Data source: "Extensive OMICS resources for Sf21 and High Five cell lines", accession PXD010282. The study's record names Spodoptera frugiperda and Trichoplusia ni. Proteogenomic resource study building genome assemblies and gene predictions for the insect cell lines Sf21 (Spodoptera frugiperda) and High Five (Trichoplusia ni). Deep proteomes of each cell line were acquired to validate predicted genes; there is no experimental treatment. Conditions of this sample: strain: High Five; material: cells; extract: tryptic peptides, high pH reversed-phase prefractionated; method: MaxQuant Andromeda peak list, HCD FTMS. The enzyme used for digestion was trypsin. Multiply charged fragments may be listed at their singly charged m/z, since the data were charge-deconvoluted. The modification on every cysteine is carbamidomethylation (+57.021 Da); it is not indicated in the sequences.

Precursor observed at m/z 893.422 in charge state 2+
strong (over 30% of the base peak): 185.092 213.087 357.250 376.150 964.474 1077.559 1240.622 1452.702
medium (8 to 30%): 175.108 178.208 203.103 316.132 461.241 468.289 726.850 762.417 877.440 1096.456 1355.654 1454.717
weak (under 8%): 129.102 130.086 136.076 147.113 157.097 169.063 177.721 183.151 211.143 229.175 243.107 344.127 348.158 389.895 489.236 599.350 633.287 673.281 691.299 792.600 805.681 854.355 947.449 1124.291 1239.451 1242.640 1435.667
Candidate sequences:
1) TTMPDYLSDYNQPLK (confidence 99%)
Modified residues: none
Molecular formula: C79H120N18O27S
Monoisotopic mass: 1784.8291 Da
Matched intensity: 85%
Bonds covered: 11 of 14
Fragment assignments: 129.102 (y1-H2O); 130.086 (y1-NH3); 136.076 (Imm-Y); 147.113 (y1); 175.108 (a2); 183.151 (internal PL-CO); 185.092 (b2-H2O); 203.103 (b2); 211.143 (internal PL); 213.087 (internal PD); 243.107 (internal NQ); 316.132 (b3-H2O); 344.127 (internal MPD); 357.250 (y3); 376.150 (internal PDY); 489.236 (internal PDYL); 599.350 (y5); 726.850 (y12^2+); 762.417 (y6); 877.440 (y7); 947.449 (y8-NH3); 964.474 (y8); 1077.559 (y9); 1240.622 (y10); 1355.654 (y11); 1435.667 (y12-NH3); 1452.702 (y12)